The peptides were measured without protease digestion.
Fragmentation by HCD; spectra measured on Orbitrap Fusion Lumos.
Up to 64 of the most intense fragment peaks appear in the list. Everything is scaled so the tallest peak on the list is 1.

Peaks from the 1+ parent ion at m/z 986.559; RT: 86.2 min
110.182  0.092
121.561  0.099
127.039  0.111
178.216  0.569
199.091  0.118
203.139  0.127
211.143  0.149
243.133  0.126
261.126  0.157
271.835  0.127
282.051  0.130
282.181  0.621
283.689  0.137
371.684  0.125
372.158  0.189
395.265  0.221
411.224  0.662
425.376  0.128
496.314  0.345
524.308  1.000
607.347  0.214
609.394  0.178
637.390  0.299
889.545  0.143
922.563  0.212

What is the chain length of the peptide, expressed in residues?
9 residues.

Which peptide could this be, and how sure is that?
  IPALELM[+15.9949]AL [firm, 99%]

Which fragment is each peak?
m/z 203.139: y(2)+
m/z 211.143: b(2)+
m/z 282.181: b(3)+
m/z 395.265: b(4)+
m/z 524.308: b(5)+
m/z 637.390: b(6)+
m/z 496.314: a(5)+
m/z 609.394: a(6)+
m/z 922.563: prec-CH4SO+
m/z 411.224: int. PALE

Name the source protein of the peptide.
cGMP-inhibited 3',5'-cyclic phosphodiesterase 3A (PDE3A, Q14432), residues 821 to 829; it is shared, with other genes numbering 1.

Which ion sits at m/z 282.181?
The ion b(3)+ accounts for m/z 282.181: the first 3 residues (IPA), charge 1+.

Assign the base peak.
It is b(5)+ at m/z 524.308: the first 5 residues (IPALE), charge 1+.

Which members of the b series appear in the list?
b2, b3, b4, b5 and b6.